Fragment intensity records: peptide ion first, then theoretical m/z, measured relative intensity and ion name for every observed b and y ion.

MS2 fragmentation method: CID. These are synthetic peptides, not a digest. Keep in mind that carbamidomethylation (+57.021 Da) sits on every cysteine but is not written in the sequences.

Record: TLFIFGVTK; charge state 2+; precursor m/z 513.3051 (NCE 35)
mz=147.113 int=1 "y1"; mz=215.139 int=22 "b2"; mz=248.160 int=1 "y2"; mz=276.163 int=1 "y5 2+"; mz=347.229 int=1 "y3"; mz=362.207 int=9 "b3"; mz=404.250 int=4 "y4"; mz=406.239 int=9 "y7 2+";
mz=462.781 int=1 "y8 2+"; mz=475.292 int=5 "b4"; mz=551.319 int=14 "y5"; mz=622.360 int=2 "b5"; mz=664.403 int=18 "y6"; mz=679.381 int=1 "b6"; mz=778.450 int=1 "b7"; mz=811.471 int=100 "y7";
mz=879.497 int=1 "b8"; mz=924.555 int=1 "y8"

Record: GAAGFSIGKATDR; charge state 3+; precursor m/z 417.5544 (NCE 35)
mz=129.066 int=4 "b2"; mz=175.119 int=1 "y1"; mz=196.100 int=1 "y3 2+"; mz=200.103 int=3 "b3"; mz=257.124 int=2 "b4"; mz=290.146 int=1 "y2"; mz=295.666 int=1 "y5 2+"; mz=324.177 int=1 "y6 2+";
mz=380.719 int=1 "y7 2+"; mz=391.194 int=1 "y3"; mz=395.216 int=1 "b9 2+"; mz=404.193 int=1 "b5"; mz=424.235 int=2 "y8 2+"; mz=430.735 int=1 "b10 2+"; mz=462.231 int=1 "y4"; mz=481.259 int=1 "b11 2+";
mz=491.225 int=1 "b6"; mz=497.769 int=7 "y9 2+"; mz=526.280 int=32 "y10 2+"; mz=538.772 int=1 "b12 2+"; mz=561.799 int=100 "y11 2+"; mz=590.326 int=1 "y5"; mz=597.317 int=1 "y12 2+"; mz=604.309 int=1 "b7";
mz=647.347 int=1 "y6"; mz=661.330 int=1 "b8"; mz=760.431 int=1 "y7"; mz=789.425 int=1 "b9"; mz=847.463 int=1 "y8"; mz=860.462 int=1 "b10"; mz=961.510 int=1 "b11"

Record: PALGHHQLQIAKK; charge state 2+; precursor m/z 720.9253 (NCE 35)
mz=275.208 int=8 "y2"; mz=282.181 int=3 "b3"; mz=307.164 int=1 "b6 2+"; mz=339.203 int=5 "b4"; mz=346.245 int=15 "y3"; mz=371.193 int=2 "b7 2+"; mz=414.769 int=1 "y7 2+"; mz=459.329 int=19 "y4";
mz=476.262 int=26 "b5"; mz=483.298 int=11 "y8 2+"; mz=491.764 int=56 "b9 2+"; mz=548.307 int=60 "b10 2+"; mz=551.828 int=11 "y9 2+"; mz=580.338 int=12 "y10 2+"; mz=583.825 int=100 "b11 2+"; mz=587.388 int=11 "y5";
mz=613.320 int=27 "b6"; mz=636.880 int=58 "y11 2+"; mz=647.873 int=83 "b12 2+"; mz=672.399 int=25 "y12 2+"; mz=700.472 int=17 "y6"; mz=741.379 int=13 "b7"; mz=828.530 int=21 "y7"; mz=854.463 int=25 "b8";
mz=965.589 int=58 "y8"; mz=982.522 int=37 "b9"; mz=1095.606 int=43 "b10"; mz=1102.648 int=11 "y9"; mz=1159.669 int=12 "y10"; mz=1166.643 int=46 "b11"; mz=1272.754 int=2 "y11"; mz=1294.738 int=9 "b12";
mz=1343.791 int=1 "y12"

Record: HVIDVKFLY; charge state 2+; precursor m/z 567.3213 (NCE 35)
mz=182.081 int=5 "y1"; mz=233.126 int=12 "b4 2+"; mz=237.135 int=55 "b2"; mz=295.165 int=12 "y2"; mz=335.202 int=1 "y5 2+"; mz=346.708 int=2 "b6 2+"; mz=350.219 int=7 "b3"; mz=392.716 int=1 "y6 2+";
mz=420.242 int=18 "b7 2+"; mz=442.234 int=4 "y3"; mz=449.258 int=1 "y7 2+"; mz=465.246 int=34 "b4"; mz=476.784 int=100 "b8 2+"; mz=498.792 int=1 "y8 2+"; mz=564.314 int=1 "b5"; mz=570.329 int=1 "y4";
mz=669.397 int=26 "y5"; mz=692.409 int=24 "b6"; mz=784.424 int=12 "y6"; mz=839.477 int=10 "b7"; mz=897.508 int=85 "y7"; mz=952.561 int=7 "b8"; mz=996.576 int=11 "y8"

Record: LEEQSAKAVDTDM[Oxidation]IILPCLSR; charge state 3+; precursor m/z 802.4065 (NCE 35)
mz=243.134 int=1 "b2"; mz=262.151 int=2 "y2"; mz=316.663 int=7 "y5 2+"; mz=372.177 int=2 "b3"; mz=373.205 int=3 "y6 2+"; mz=375.235 int=2 "y3"; mz=429.222 int=1 "b8 2+"; mz=429.747 int=1 "y7 2+";
mz=486.289 int=2 "y8 2+"; mz=500.235 int=1 "b4"; mz=535.266 int=2 "y4"; mz=536.269 int=2 "b10 2+"; mz=559.807 int=4 "y9 2+"; mz=587.267 int=2 "b5"; mz=617.320 int=2 "y10 2+"; mz=632.318 int=100 "y5";
mz=644.307 int=5 "b12 2+"; mz=658.304 int=7 "b6"; mz=667.844 int=5 "y11 2+"; mz=717.824 int=26 "b13 2+"; mz=745.403 int=55 "y6"; mz=774.367 int=53 "b14 2+"; mz=774.892 int=53 "y13 2+"; mz=786.399 int=8 "b7";
mz=810.410 int=1 "y14 2+"; mz=830.909 int=40 "b15 2+"; mz=857.436 int=6 "b8"; mz=858.487 int=60 "y7"; mz=874.458 int=4 "y15 2+"; mz=887.451 int=46 "b16 2+"; mz=909.976 int=2 "y16 2+"; mz=935.977 int=1 "b17 2+";
mz=953.492 int=3 "y17 2+"; mz=956.505 int=16 "b9"; mz=971.571 int=10 "y8"; mz=1015.992 int=1 "b18 2+"; mz=1017.522 int=4 "y18 2+"; mz=1071.532 int=6 "b10"; mz=1072.534 int=13 "b19 2+"; mz=1082.043 int=3 "y19 2+";
mz=1116.050 int=2 "b20 2+"; mz=1118.606 int=3 "y9"; mz=1146.564 int=1 "y20 2+"; mz=1172.579 int=3 "b11"; mz=1233.633 int=1 "y10"; mz=1287.606 int=4 "b12"; mz=1334.681 int=1 "y11"; mz=1434.642 int=1 "b13";
mz=1449.708 int=1 "y12"; mz=1547.726 int=1 "b14"; mz=1548.776 int=1 "y13"; mz=1773.894 int=1 "b16"

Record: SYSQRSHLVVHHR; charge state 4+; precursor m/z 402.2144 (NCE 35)
mz=150.417 int=1 "y3 3+"; mz=156.593 int=1 "y2 2+"; mz=175.119 int=3 "y1"; mz=183.440 int=1 "y4 3+"; mz=216.463 int=1 "y5 3+"; mz=225.122 int=1 "y3 2+"; mz=251.103 int=5 "b2"; mz=254.157 int=1 "y6 3+";
mz=274.656 int=1 "y4 2+"; mz=299.844 int=1 "y7 3+"; mz=312.178 int=3 "y2"; mz=320.495 int=1 "b8 3+"; mz=324.190 int=12 "y5 2+"; mz=328.854 int=1 "y8 3+"; mz=338.135 int=1 "b3"; mz=353.517 int=1 "b9 3+";
mz=355.167 int=4 "b6 2+"; mz=380.732 int=6 "y6 2+"; mz=380.888 int=6 "y9 3+"; mz=423.574 int=9 "y10 3+"; mz=423.696 int=9 "b7 2+"; mz=432.227 int=1 "b11 3+"; mz=449.237 int=3 "y3"; mz=449.262 int=3 "y7 2+";
mz=452.585 int=100 "y11 3+"; mz=466.193 int=1 "b4"; mz=477.913 int=3 "b12 3+"; mz=480.238 int=1 "b8 2+"; mz=492.778 int=1 "y8 2+"; mz=506.939 int=9 "y12 3+"; mz=529.773 int=1 "b9 2+"; mz=548.305 int=3 "y4";
mz=570.828 int=1 "y9 2+"; mz=579.307 int=2 "b10 2+"; mz=622.294 int=1 "b5"; mz=634.858 int=1 "y10 2+"; mz=647.374 int=4 "y5"; mz=647.836 int=4 "b11 2+"; mz=709.326 int=1 "b6"; mz=760.458 int=1 "y6";
mz=846.385 int=1 "b7"; mz=1058.538 int=1 "b9"; mz=1157.606 int=1 "b10"

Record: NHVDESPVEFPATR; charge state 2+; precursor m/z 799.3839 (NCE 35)
mz=252.109 int=25 "b2"; mz=276.167 int=1 "y2"; mz=347.204 int=1 "y3"; mz=351.178 int=32 "b3"; mz=390.170 int=1 "b7 2+"; mz=410.222 int=1 "y7 2+"; mz=439.704 int=1 "b8 2+"; mz=444.257 int=47 "y4";
mz=458.748 int=1 "y8 2+"; mz=466.204 int=15 "b4"; mz=504.225 int=1 "b9 2+"; mz=591.325 int=53 "y5"; mz=595.247 int=24 "b5"; mz=624.299 int=1 "y11 2+"; mz=626.286 int=1 "b11 2+"; mz=673.833 int=1 "y12 2+";
mz=682.279 int=37 "b6"; mz=712.328 int=1 "b13 2+"; mz=720.367 int=16 "y6"; mz=742.362 int=28 "y13 2+"; mz=779.332 int=1 "b7"; mz=819.436 int=3 "y7"; mz=878.400 int=9 "b8"; mz=916.489 int=100 "y8";
mz=1003.521 int=66 "y9"; mz=1007.443 int=29 "b9"; mz=1132.563 int=31 "y10"; mz=1154.511 int=33 "b10"; mz=1247.590 int=100 "y11"; mz=1251.564 int=1 "b11"; mz=1322.601 int=2 "b12"; mz=1346.659 int=60 "y12";
mz=1423.649 int=2 "b13"

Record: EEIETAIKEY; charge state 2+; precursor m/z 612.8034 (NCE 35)
mz=182.081 int=9 "y1"; mz=259.092 int=8 "b2"; mz=311.124 int=13 "y2"; mz=312.174 int=1 "y5 2+"; mz=372.177 int=4 "b3"; mz=427.219 int=1 "y7 2+"; mz=439.219 int=100 "y3"; mz=457.745 int=2 "b8 2+";
mz=483.761 int=8 "y8 2+"; mz=501.219 int=5 "b4"; mz=522.266 int=21 "b9 2+"; mz=548.282 int=3 "y9 2+"; mz=552.303 int=36 "y4"; mz=602.267 int=2 "b5"; mz=623.340 int=24 "y5"; mz=673.304 int=13 "b6";
mz=724.388 int=39 "y6"; mz=786.388 int=37 "b7"; mz=853.430 int=24 "y7"; mz=914.483 int=13 "b8"; mz=966.514 int=14 "y8"; mz=1043.526 int=32 "b9"; mz=1095.557 int=1 "y9"

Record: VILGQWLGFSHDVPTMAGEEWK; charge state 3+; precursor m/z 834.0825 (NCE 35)
mz=296.142 int=1 "y4 2+"; mz=326.244 int=2 "b3"; mz=333.192 int=2 "y2"; mz=360.172 int=1 "y6 2+"; mz=383.265 int=1 "b4"; mz=462.235 int=1 "y3"; mz=476.216 int=1 "y8 2+"; mz=511.324 int=2 "b5";
mz=524.742 int=17 "y9 2+"; mz=574.276 int=1 "y10 2+"; mz=591.277 int=1 "y4"; mz=619.838 int=1 "b11 2+"; mz=648.299 int=6 "y5"; mz=677.351 int=4 "b12 2+"; mz=697.403 int=2 "b6"; mz=719.336 int=6 "y6";
mz=726.885 int=22 "b13 2+"; mz=743.835 int=3 "y13 2+"; mz=775.412 int=2 "b14 2+"; mz=810.487 int=5 "b7"; mz=817.369 int=6 "y14 2+"; mz=845.880 int=10 "y15 2+"; mz=850.376 int=4 "y7"; mz=867.509 int=2 "b8";
mz=891.456 int=2 "b16 2+"; mz=902.422 int=9 "y16 2+"; mz=926.974 int=4 "b17 2+"; mz=951.424 int=2 "y8"; mz=955.485 int=1 "b18 2+"; mz=995.462 int=16 "y17 2+"; mz=1014.577 int=2 "b9"; mz=1020.006 int=1 "b19 2+";
mz=1048.477 int=34 "y9"; mz=1059.491 int=7 "y18 2+"; mz=1084.528 int=2 "b20 2+"; mz=1088.002 int=40 "y19 2+"; mz=1101.609 int=1 "b10"; mz=1144.544 int=100 "y20 2+"; mz=1147.545 int=1 "y10"; mz=1177.567 int=3 "b21 2+";
mz=1201.086 int=2 "y21 2+"; mz=1238.668 int=1 "b11"; mz=1262.572 int=1 "y11"; mz=1353.695 int=1 "b12"; mz=1399.631 int=1 "y12"; mz=1452.763 int=8 "b13"; mz=1486.663 int=1 "y13"; mz=1633.732 int=1 "y14";
mz=1690.753 int=1 "y15"

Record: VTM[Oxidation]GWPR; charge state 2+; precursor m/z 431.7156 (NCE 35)
mz=175.119 int=17 "y1"; mz=201.123 int=33 "b2"; mz=258.140 int=1 "y4 2+"; mz=272.172 int=55 "y2"; mz=331.658 int=67 "y5 2+"; mz=348.159 int=8 "b3"; mz=382.181 int=62 "y6 2+"; mz=405.180 int=33 "b4";
mz=458.251 int=13 "y3"; mz=515.273 int=72 "y4"; mz=591.260 int=27 "b5"; mz=662.308 int=100 "y5"; mz=688.312 int=64 "b6"; mz=763.356 int=12 "y6"

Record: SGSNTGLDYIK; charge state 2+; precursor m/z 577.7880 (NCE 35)
mz=232.093 int=6 "b3"; mz=260.197 int=8 "y2"; mz=326.189 int=1 "y5 2+"; mz=346.136 int=7 "b4"; mz=405.224 int=1 "y7 2+"; mz=423.260 int=21 "y3"; mz=447.183 int=20 "b5"; mz=462.245 int=3 "y8 2+";
mz=504.205 int=2 "b6"; mz=505.761 int=19 "y9 2+"; mz=534.272 int=4 "y10 2+"; mz=538.287 int=32 "y4"; mz=617.289 int=4 "b7"; mz=651.371 int=15 "y5"; mz=708.393 int=100 "y6"; mz=732.316 int=11 "b8";
mz=809.440 int=42 "y7"; mz=895.379 int=5 "b9"; mz=923.483 int=22 "y8"; mz=1008.463 int=17 "b10"; mz=1010.515 int=10 "y9"; mz=1067.537 int=1 "y10"

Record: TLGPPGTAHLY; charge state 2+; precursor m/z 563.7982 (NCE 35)
mz=182.081 int=2 "y1"; mz=215.139 int=21 "b2"; mz=272.160 int=7 "b3"; mz=295.165 int=3 "y2"; mz=369.213 int=1 "b4"; mz=379.695 int=4 "y7 2+"; mz=416.719 int=1 "b9 2+"; mz=428.222 int=53 "y8 2+";
mz=432.224 int=2 "y3"; mz=456.732 int=96 "y9 2+"; mz=466.266 int=1 "b5"; mz=473.261 int=9 "b10 2+"; mz=503.261 int=3 "y4"; mz=513.274 int=5 "y10 2+"; mz=523.287 int=1 "b6"; mz=604.309 int=2 "y5";
mz=624.335 int=1 "b7"; mz=661.330 int=4 "y6"; mz=695.372 int=1 "b8"; mz=758.383 int=26 "y7"; mz=832.431 int=3 "b9"; mz=855.436 int=18 "y8"; mz=912.457 int=100 "y9"; mz=945.515 int=2 "b10";
mz=1025.542 int=1 "y10"